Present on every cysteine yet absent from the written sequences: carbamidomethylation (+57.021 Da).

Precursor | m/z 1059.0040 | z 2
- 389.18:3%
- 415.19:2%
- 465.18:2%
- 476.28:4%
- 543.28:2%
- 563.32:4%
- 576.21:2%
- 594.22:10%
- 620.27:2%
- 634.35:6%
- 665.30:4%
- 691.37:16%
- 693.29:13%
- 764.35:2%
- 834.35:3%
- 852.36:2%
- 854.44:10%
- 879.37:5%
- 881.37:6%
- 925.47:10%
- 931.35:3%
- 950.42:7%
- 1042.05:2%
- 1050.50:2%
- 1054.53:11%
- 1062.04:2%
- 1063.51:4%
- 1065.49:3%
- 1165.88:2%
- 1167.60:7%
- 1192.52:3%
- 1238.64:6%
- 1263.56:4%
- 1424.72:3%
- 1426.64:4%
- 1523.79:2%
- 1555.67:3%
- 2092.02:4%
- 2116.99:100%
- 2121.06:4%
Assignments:
  476.28 y4
  563.32 y5 +S
  634.35 y6 +A
  691.37 y7 +G
  854.44 y8 +Y
  925.47 y9 +A
  1054.53 y10 +E
  1167.60 y11 +L
  1238.64 y12 +A
  1424.72 y13 +W
  1523.79 y14 +V
  465.18 b4
  594.22 b5 +E
  693.29 b6 +V
  879.37 b7 +W
  950.42 b8 +A
  1063.51 b9 +L
  1192.52 b10 +E
  1263.56 b11 +A
  1426.64 b12 +Y
  576.21 b5-18
  665.30 a6
  1050.50 parent-17(2+)
Candidate: FGEMEVWALEAYGASSTLR
How sure: 99%
Elemental formula: C95H141N23O30S
Mass error: -0.0 ppm
Backbone bonds with an ion: 12 of 18
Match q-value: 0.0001
Protein: DNA-directed RNA polymerase subunit beta (rpoB, A5FIJ3)
Position in protein: 1199-1217
Taxon: Flavobacterium johnsoniae
Order not shown by the fragments: F1-M4, S16-R19

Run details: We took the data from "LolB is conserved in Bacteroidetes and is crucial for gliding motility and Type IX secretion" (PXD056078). This sample is of Flavobacterium johnsoniae origin. Cleaved with trypsin. MS instrument: timsTOF Pro.